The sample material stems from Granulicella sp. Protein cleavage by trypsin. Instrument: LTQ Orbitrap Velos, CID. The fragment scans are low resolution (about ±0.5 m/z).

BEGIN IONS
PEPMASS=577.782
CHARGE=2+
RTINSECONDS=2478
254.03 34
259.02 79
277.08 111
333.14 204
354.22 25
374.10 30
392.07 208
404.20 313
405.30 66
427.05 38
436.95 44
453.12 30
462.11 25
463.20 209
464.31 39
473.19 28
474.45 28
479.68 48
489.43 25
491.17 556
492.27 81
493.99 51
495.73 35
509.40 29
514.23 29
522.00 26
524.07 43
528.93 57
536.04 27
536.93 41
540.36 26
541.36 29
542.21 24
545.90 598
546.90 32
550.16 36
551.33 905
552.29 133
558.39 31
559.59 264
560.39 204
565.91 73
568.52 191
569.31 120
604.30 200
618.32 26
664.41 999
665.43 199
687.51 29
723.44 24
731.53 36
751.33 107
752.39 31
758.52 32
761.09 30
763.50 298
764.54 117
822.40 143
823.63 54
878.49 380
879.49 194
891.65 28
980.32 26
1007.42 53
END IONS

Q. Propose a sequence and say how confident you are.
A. M[Oxidation]EDVIFAGTR (prob. 0.99)

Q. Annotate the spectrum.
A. 333.14: y3 +GTR, 404.20: y4 +A, 551.33: y5 +F, 664.41: y6 +I, 763.50: y7 +V, 878.49: y8 +D, 277.08: b2 +M[Oxidation]E, 392.07: b3 +D, 491.17: b4 +V, 604.30: b5 +I, 751.33: b6 +F, 822.40: b7 +A, 374.10: b3-H2O, 473.19: b4-H2O, 463.20: a4, 405.30: y4 iso1, 492.27: b4 iso1, 552.29: y5 iso1, 665.43: y6 iso1, 752.39: b6 iso1, 764.54: y7 iso1

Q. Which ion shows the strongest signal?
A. For m/z 664.41, the assignment is y6: the last 6 residues (IFAGTR), charge 1+.